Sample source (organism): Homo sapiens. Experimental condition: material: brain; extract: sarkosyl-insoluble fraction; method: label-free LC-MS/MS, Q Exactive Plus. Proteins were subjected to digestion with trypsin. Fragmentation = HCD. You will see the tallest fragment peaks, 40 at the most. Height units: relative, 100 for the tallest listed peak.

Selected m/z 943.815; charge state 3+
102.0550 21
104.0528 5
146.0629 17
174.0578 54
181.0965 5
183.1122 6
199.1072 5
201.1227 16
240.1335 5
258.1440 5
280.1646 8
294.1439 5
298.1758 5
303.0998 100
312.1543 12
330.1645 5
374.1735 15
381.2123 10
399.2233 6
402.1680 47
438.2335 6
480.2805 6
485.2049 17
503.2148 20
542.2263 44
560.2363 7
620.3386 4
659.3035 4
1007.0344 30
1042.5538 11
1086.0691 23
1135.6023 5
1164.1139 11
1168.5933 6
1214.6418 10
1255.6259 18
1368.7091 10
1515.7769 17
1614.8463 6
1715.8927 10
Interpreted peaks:
1168.5933 → y10
1255.6259 → y11
1368.7091 → y12
1515.7769 → y13
1614.8463 → y14
1715.8927 → y15
1007.0344 → y18²⁺
1042.5538 → y19²⁺
1086.0691 → y20²⁺
1135.6023 → y21²⁺
1164.1139 → y22²⁺
1214.6418 → y23²⁺
174.0578 → b1
303.0998 → b2
402.1680 → b3
503.2148 → b4
560.2363 → b5
659.3035 → b6
258.1440 → y2-H2O
485.2049 → b4-H2O
542.2263 → b5-H2O
146.0629 → a1
374.1735 → a3
181.0965 → internal-PT-H2O
183.1122 → internal-VT-H2O
199.1072 → internal-PT
201.1227 → internal-VT
280.1646 → internal-PTV-H2O
298.1758 → internal-PTV
312.1543 → internal-EVT-H2O
330.1645 → internal-EVT
399.2233 → internal-PTVT
102.0550 → immonium E
104.0528 → immonium M
Assignment: (ac)-MEVTGVSAPTVTVFISSSLNTFRSEK
Reliability: confident
Modified residues: acetylation on the N-terminus | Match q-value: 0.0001 | Residues the ladder does not order: P9-V11, S17-K26